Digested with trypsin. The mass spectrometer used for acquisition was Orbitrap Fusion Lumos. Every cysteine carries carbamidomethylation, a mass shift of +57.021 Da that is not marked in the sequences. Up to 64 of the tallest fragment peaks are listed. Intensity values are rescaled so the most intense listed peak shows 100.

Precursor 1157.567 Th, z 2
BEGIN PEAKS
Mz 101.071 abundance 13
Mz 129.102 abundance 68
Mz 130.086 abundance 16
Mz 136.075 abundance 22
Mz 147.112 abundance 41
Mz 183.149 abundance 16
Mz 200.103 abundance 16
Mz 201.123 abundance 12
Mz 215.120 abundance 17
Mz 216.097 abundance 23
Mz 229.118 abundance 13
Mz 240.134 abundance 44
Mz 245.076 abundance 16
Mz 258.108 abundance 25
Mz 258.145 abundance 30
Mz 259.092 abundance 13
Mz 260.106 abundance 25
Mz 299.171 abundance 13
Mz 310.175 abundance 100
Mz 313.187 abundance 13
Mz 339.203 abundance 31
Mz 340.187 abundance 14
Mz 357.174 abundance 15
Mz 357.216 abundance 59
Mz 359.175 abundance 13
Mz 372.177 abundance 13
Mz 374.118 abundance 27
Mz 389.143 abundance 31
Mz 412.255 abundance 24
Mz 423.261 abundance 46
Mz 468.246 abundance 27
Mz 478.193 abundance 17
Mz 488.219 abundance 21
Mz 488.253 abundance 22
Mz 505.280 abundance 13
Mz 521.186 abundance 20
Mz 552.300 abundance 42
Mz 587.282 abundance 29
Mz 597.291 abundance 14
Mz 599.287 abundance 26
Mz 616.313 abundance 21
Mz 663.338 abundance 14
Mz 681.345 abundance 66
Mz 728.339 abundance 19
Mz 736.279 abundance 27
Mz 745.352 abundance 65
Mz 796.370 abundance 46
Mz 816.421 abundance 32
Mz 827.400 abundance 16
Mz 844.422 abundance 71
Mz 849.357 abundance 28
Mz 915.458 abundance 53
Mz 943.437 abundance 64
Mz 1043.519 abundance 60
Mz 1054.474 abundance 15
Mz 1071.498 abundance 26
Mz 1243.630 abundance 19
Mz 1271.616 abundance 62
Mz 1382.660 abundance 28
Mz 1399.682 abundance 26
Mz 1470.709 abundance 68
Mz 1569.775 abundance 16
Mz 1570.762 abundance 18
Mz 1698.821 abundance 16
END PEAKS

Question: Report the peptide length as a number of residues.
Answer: Number of residues: 19.

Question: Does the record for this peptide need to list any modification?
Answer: Negative.

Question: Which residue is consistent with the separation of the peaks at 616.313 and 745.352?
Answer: Here the gap is 129.039, a match for glutamate (E) with its residue mass of 129.043.

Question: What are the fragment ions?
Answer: 101.071 immonium Q, 129.102 y1-H2O, 130.086 y1-NH3, 136.075 immonium Y, 147.112 y1, 200.103 AQ internal, 201.123 LS internal, 216.097 SQ internal, 229.118 EV internal, 240.134 b2-H2O, 245.076 DE internal, 258.108 QE internal, 258.145 b2, 259.092 EE internal, 260.106 MQ internal, 299.171 VAQ internal, 310.175 y2, 313.187 AQL internal, 339.203 b3-H2O, 340.187 b3-NH3, 357.174 QEV internal, 357.216 b3, 359.175 VMQ internal, 372.177 EEL internal, 374.118 DEE internal, 412.255 VAQL internal, 423.261 y3, 478.193 SQFD internal, 488.219 EVMQ internal, 488.253 b4, 521.186 FDEE internal, 552.300 y4, 599.287 b5-NH3, 616.313 b5, 663.338 y5-H2O, 681.345 y5, 745.352 b6, 796.370 y6, 827.400 b7-NH3, 844.422 b7, 915.458 b8, 943.437 y7, 1043.519 b9, 1054.474 y8-NH3, 1071.498 y8, 1243.630 b11, 1271.616 y10, 1382.660 y11-NH3, 1399.682 y11, 1470.709 y12, 1569.775 y13, 1698.821 y14

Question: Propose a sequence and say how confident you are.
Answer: KEVMQEVAQLSQFDEELYK
Confidence: confident

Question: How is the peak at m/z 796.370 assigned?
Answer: That peak, m/z 796.370, is y6: the last 6 residues (DEELYK), charge 1+.

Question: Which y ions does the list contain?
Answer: y1, y2, y3, y4, y5, y6, y7, y8, y10, y11, y12, y13 and y14.

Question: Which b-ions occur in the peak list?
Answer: b2, b3, b4, b5, b6, b7, b8, b9 and b11.

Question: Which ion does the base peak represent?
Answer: That peak, m/z 310.175, is y2: the last 2 residues (YK), charge 1+.